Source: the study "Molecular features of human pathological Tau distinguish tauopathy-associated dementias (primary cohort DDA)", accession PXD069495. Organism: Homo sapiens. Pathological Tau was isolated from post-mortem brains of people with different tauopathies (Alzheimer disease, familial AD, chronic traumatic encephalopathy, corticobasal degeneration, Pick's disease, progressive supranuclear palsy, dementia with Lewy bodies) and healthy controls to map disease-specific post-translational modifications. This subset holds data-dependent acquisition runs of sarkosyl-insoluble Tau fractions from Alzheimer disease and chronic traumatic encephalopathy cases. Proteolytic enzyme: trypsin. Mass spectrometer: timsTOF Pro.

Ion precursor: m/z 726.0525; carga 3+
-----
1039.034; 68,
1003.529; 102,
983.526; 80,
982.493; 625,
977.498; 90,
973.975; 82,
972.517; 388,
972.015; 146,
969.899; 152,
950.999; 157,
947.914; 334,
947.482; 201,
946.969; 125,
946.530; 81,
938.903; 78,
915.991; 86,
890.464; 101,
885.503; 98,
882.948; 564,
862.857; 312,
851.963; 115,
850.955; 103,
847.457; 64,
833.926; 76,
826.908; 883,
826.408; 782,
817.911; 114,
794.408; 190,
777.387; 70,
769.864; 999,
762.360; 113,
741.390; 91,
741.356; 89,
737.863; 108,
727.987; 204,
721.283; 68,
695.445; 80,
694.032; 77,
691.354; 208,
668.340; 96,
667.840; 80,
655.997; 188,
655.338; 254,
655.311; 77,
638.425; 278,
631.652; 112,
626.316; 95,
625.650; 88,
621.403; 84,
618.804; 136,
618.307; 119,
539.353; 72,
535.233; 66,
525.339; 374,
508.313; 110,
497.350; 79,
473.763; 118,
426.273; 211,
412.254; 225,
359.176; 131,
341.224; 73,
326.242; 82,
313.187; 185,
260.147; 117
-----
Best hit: VLAQLLGM[Oxidation]VC[Propionamide]DVRPQVHPN (near certain)
PTMs: oxidation on M8 and propionamide on C10
Formula: C94H158N28O27S2
Theoretical neutral mass: 2175.1293 Da
Share of listed intensity explained: 62%
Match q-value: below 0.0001
Source protein: V-type proton ATPase subunit G 2 (ATP6V1G2, O95670)
Location: 95-113
Protein's organism: Homo sapiens
Neutral mass: 2175.136 Da
Cleavage: one end was not made by the enzyme
Order not shown by the fragments: C10-D11, P14-N19
Peak identities:
-----
1039.034; 68 y18++,
1003.529; 102 ?,
983.526; 80 ?,
982.493; 625 y17++,
977.498; 90 ?,
973.975; 82 y17-NH3++,
972.517; 388 ?,
972.015; 146 ?,
969.899; 152 ?,
950.999; 157 ?,
947.914; 334 ?,
947.482; 201 ?,
946.969; 125 y16++,
946.530; 81 y8+,
938.903; 78 ?,
915.991; 86 ?,
890.464; 101 ?,
885.503; 98 ?,
882.948; 564 y15++,
862.857; 312 ?,
851.963; 115 ?,
850.955; 103 ?,
847.457; 64 y7+,
833.926; 76 ?,
826.908; 883 y14++ isotope,
826.408; 782 y14++,
817.911; 114 ?,
794.408; 190 y14-CH4SO++,
777.387; 70 ?,
769.864; 999 y13++,
762.360; 113 ?,
741.390; 91 ?,
741.356; 89 y12++,
737.863; 108 y13-CH4SO++,
727.987; 204 ?,
721.283; 68 ?,
695.445; 80 b7+,
694.032; 77 ?,
691.354; 208 y6+,
668.340; 96 y11++ isotope,
667.840; 80 y11++,
655.997; 188 ?,
655.338; 254 y17+++,
655.311; 77 ?,
638.425; 278 b6+,
631.652; 112 y16+++,
626.316; 95 ?,
625.650; 88 ?,
621.403; 84 b6-NH3+,
618.804; 136 y10++ isotope,
618.307; 119 y10++,
539.353; 72 ?,
535.233; 66 ?,
525.339; 374 b5+,
508.313; 110 b5-NH3+,
497.350; 79 ?,
473.763; 118 y8++,
426.273; 211 int LAQL,
412.254; 225 b4+,
359.176; 131 ?,
341.224; 73 ?,
326.242; 82 ?,
313.187; 185 int LAQ,
260.147; 117 ?
-----